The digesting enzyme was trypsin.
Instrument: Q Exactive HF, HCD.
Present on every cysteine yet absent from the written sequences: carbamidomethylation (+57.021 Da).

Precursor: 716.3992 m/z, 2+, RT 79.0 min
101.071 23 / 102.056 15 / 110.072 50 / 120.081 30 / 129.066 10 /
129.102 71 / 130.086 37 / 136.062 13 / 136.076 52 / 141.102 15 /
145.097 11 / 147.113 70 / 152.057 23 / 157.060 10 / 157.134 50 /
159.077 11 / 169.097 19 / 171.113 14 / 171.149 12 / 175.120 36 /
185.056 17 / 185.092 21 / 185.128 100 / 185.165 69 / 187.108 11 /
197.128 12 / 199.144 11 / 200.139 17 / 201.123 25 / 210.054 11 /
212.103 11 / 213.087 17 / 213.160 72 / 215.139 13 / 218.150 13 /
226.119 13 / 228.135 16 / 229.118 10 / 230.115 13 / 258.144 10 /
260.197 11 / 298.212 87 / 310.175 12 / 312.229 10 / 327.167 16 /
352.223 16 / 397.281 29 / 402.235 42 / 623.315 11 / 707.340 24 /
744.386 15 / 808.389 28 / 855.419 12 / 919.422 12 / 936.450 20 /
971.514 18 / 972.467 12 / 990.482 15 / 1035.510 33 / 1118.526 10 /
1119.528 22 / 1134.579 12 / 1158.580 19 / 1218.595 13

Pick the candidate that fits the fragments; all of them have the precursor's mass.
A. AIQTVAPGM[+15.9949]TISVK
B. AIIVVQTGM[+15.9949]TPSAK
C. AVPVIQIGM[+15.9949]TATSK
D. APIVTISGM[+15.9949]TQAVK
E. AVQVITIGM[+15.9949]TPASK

Candidate B.

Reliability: very high
Fragment ions:
b2 185.128
b3 298.212
y1-H2O 129.102
y1 147.113
a2 157.134
y4 402.235
y1-NH3 130.086
y10 1035.510
b4 397.281
y8 808.389
y2-NH3 201.123
y7 707.340
imm. Q 101.071
y9 936.450
y10-CH4SO 971.514
y2-H2O 200.139
y8-CH4SO 744.386
y2 218.150
y9-NH3 919.422
y11 1134.579
internal IVV 312.229